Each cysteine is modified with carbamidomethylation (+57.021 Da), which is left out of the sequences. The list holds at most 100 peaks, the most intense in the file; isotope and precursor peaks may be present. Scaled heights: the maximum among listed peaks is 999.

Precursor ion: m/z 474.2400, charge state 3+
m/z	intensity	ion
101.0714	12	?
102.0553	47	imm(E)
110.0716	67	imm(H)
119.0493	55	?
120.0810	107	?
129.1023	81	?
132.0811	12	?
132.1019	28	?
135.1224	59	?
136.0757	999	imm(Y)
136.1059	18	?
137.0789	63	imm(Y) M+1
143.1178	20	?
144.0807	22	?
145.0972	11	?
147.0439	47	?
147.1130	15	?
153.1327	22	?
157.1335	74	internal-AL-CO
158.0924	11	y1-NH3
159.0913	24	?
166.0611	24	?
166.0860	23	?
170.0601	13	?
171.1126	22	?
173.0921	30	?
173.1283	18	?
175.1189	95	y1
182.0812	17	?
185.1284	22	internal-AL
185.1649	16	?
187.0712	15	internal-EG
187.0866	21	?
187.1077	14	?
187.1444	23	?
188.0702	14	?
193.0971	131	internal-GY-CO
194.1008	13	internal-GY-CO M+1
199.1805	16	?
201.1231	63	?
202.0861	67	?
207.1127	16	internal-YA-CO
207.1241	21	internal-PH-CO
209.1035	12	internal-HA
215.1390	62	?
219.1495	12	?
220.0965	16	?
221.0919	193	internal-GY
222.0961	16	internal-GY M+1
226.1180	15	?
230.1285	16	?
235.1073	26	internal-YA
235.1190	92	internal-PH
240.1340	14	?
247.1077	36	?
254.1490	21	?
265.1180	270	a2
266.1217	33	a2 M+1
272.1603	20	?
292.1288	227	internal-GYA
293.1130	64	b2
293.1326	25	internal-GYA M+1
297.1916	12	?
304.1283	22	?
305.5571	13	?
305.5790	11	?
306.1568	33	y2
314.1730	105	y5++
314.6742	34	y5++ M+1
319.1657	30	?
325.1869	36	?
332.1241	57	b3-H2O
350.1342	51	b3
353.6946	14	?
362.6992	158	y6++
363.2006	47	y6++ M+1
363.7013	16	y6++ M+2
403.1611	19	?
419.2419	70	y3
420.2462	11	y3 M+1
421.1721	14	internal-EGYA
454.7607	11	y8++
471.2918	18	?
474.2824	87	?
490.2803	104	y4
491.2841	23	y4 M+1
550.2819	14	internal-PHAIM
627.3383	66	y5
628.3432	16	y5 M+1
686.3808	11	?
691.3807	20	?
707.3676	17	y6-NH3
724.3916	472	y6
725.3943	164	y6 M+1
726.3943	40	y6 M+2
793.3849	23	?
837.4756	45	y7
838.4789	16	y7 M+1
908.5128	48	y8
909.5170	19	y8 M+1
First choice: YEGYALPHAIMR 0.99
PTMs: none; Chemical formula: C65H97N17O17S; Monoisotopic mass: 1419.6969 Da; Precursor error: +0.9 ppm; Matched intensity: 74%; Backbone bonds with an ion: 10 of 11; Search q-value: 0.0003; Observed mass: 1419.698 Da; Residues whose order the peaks leave open: Y1-E2

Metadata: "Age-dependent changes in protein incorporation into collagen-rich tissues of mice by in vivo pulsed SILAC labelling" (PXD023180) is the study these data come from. Sample source (organism): Mus musculus. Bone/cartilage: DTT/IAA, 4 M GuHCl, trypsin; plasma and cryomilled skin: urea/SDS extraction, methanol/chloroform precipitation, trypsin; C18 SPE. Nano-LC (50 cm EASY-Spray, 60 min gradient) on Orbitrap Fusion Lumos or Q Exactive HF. Sample conditions: treatment: pulsed SILAC heavy lysine diet. The protein sample was treated with trypsin for digestion. Fragmentation type: HCD.